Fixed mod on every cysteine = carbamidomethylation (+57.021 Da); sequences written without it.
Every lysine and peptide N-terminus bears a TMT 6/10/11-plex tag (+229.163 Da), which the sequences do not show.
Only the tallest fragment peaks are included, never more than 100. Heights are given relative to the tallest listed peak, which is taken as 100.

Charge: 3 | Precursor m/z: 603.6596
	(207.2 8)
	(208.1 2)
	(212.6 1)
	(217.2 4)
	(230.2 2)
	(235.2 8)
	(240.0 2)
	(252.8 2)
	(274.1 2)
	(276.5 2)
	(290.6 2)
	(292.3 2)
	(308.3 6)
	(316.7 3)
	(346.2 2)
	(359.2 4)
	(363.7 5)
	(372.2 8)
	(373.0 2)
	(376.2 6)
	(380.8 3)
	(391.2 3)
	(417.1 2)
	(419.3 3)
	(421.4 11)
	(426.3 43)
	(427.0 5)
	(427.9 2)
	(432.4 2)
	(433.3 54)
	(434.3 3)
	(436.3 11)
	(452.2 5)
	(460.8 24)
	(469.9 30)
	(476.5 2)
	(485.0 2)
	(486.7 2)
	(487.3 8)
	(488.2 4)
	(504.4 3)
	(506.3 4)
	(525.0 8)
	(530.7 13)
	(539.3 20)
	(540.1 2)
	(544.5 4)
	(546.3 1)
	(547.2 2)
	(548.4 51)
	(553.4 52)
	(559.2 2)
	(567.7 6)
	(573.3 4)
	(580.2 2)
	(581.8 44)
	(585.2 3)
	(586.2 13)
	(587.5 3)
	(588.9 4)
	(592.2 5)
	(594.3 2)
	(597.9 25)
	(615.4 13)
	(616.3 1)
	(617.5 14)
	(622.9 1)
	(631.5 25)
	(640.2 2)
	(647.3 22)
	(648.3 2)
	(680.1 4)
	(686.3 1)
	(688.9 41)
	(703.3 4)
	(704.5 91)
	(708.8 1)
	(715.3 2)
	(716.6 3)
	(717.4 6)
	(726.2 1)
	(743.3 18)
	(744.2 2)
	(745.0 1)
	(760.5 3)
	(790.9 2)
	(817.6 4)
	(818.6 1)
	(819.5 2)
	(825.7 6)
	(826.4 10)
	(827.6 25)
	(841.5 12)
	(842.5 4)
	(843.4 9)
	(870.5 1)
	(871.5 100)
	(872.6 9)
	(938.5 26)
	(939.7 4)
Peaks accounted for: 421.4: y6^2; 433.3: y2; 434.3: y2 13C; 460.8: y7-18^2; 469.9: y7^2; 487.3: b2; 488.2: b2 13C; 525.0: y8-18^2; 548.4: y3; 553.4: b7^2; 581.8: b8^2; 587.5: a3; 615.4: b3; 616.3: b3 13C; 631.5: b9^2; 647.3: y4; 648.3: y4 13C; 688.9: b10^2; 704.5: y5; 743.3: b4; 744.2: b4 13C; 841.5: y6; 842.5: y6 13C; 871.5: b5; 872.6: b5 13C; 938.5: y7; 939.7: y7 13C
Candidate: EQQQQPHGVDGK
Match confidence: near certain, 99%
Modified residues: only the fixed ones | Calculated mass: 1807.9583 Da | Precursor mass error: -0.7 ppm | Intensity explained: 64% | Organism: Mus musculus | Precursor neutral mass: 1807.957 Da

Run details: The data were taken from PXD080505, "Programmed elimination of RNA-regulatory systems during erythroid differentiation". The study's record names Homo sapiens and Mus musculus. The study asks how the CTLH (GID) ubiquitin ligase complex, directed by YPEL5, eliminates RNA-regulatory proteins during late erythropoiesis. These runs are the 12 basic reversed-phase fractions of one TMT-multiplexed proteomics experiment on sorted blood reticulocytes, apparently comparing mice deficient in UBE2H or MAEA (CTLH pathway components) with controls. Digestion enzyme: trypsin. MS/MS fragmentation: CID. Fragment masses are of low resolution, good to about 0.5 m/z.